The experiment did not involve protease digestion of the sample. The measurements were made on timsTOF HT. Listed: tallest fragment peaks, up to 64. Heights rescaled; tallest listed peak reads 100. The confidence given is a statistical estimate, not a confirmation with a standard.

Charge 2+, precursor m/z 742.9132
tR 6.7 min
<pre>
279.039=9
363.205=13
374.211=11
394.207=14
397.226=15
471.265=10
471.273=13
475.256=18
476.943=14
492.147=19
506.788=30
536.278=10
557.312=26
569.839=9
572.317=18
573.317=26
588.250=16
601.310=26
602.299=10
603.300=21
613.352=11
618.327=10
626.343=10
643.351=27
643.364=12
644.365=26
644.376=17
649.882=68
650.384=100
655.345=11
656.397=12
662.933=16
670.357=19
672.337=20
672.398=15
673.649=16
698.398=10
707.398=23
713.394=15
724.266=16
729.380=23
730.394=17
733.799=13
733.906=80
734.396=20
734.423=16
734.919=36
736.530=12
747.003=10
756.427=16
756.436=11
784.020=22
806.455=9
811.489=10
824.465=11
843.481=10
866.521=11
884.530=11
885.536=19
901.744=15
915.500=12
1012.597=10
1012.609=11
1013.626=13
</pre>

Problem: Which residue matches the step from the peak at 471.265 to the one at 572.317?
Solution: Delta = 101.052; match: threonine (T) (residue mass 101.048).

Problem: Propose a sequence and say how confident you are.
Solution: {"ADGKTGAKIATPRGAA": 0.99}

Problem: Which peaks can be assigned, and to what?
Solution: 374.211: y4 | 471.265: y5 | 557.312: y12++ | 572.317: y6 | 643.351: y7 | 649.882: y14++ | 650.384: y14++ iso1 | 698.398: b15++ | 707.398: y15++ | 729.380: b8 | 733.906: precursor-H2O++ | 734.396: precursor-NH3++ | 756.436: y8 | 824.465: b9-H2O | 866.521: y9-H2O | 884.530: y9 | 1012.597: y11